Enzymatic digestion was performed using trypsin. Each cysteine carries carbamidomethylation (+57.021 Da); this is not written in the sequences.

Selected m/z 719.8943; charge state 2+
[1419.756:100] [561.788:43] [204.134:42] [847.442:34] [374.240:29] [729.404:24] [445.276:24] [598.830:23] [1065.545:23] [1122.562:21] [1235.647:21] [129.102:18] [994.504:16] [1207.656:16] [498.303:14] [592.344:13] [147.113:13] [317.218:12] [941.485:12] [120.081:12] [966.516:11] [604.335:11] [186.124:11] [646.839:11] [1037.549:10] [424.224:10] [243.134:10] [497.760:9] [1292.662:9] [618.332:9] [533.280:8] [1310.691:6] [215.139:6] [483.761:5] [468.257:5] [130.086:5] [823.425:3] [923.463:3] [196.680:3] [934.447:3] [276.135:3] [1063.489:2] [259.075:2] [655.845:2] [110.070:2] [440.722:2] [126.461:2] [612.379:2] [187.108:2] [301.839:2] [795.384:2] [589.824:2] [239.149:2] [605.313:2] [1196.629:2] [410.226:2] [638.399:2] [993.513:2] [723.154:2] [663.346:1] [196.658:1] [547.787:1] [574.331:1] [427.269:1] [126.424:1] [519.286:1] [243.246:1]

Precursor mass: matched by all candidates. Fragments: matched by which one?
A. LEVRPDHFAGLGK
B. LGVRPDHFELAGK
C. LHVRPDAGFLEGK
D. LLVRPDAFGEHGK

(A)

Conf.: 99%
Annotation:
imm(H) 110.07
imm(F) 120.08
y1-H2O 129.10
y1-NH3 130.09
y1 147.11
y2-H2O 186.12
y2-NH3 187.11
y2 204.13
a2 215.14
b2 243.13
int FAG 276.14
y3 317.22
y4 374.24
b7 2+ 424.22
y5 445.28
int VRPD 468.26
b8 2+ 497.76
b4 498.30
b9 2+ 533.28
b10 2+ 561.79
y11-H2O 2+ 589.82
y6 592.34
y11 2+ 598.83
b11 2+ 618.33
b12 2+ 646.84
y12 2+ 663.35
y7 729.40
b7 847.44
y9-H2O 923.46
y9 941.49
a8 966.52
b8 994.50
a9 1037.55
b9 1065.55
b10 1122.56
a11 1207.66
b11 1235.65
b12 1292.66